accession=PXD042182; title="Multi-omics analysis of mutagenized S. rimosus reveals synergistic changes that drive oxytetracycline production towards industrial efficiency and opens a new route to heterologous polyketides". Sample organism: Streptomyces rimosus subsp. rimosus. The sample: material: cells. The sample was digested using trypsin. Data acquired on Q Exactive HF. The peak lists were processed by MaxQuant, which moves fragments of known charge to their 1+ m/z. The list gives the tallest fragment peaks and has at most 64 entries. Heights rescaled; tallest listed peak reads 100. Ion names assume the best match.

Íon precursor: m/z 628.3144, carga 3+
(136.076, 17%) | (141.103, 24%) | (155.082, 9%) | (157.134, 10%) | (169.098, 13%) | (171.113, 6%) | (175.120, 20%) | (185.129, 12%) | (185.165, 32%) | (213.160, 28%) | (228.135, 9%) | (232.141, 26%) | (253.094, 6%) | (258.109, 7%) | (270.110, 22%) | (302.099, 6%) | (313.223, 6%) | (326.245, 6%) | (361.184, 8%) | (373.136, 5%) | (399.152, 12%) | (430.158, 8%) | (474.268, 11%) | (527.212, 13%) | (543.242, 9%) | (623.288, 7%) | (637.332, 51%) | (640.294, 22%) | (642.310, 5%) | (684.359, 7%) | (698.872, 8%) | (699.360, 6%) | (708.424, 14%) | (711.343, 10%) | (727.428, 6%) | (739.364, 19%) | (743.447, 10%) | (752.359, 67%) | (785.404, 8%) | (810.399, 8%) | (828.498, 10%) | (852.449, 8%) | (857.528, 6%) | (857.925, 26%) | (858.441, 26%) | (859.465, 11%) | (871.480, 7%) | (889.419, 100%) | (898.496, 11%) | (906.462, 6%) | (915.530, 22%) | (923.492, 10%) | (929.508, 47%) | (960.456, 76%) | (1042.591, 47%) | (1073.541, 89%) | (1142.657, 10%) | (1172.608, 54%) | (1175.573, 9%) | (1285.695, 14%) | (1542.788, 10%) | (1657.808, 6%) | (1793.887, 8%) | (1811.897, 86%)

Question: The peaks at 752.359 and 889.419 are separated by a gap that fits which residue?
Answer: A difference of 137.060 is observed; it matches histidine (H), residue mass 137.059.

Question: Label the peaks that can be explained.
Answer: 175.120 y1 +R | 232.141 y2 +G | 361.184 y3 +E | 474.268 y4 +L | 637.332 y5 +Y | 752.359 y6 +D | 889.419 y7 +H | 960.456 y8 +A | 1073.541 y9 +L | 1172.608 y10 +V | 1285.695 y11 +L | 1542.788 y13 +EQ | 1657.808 y14 +D | 857.925 y15^2+ +G | 1811.897 y16 +P | 169.098 b2 +AP | 810.399 b8 | 923.492 b9 +L | 698.872 y12-17^2+ | 1793.887 y16-18 | 141.103 a2 | 155.082 internal PG | 157.134 internal LA-28 | 185.129 internal LA | 185.165 internal LV-28 | 213.160 internal LV | 253.094 internal HD | 258.109 internal EQ | 270.110 internal PGD | 302.099 internal GDE | 326.245 internal LVL | 373.136 internal DEQ | 399.152 internal PGDE | 430.158 internal GDEQ | 527.212 internal PGDEQ | 640.294 internal PGDEQL | 136.076 imm(Y)

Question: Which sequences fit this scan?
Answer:
* APGDEQLVLAHDYLEGR (0.99)

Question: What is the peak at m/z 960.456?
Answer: m/z 960.456 = y8; the last 8 residues (AHDYLEGR), charge 1+.

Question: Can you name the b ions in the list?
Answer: b2, b8 and b9.

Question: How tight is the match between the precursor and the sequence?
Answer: With a calculated m/z of 628.3146, the error comes to -0.4 ppm.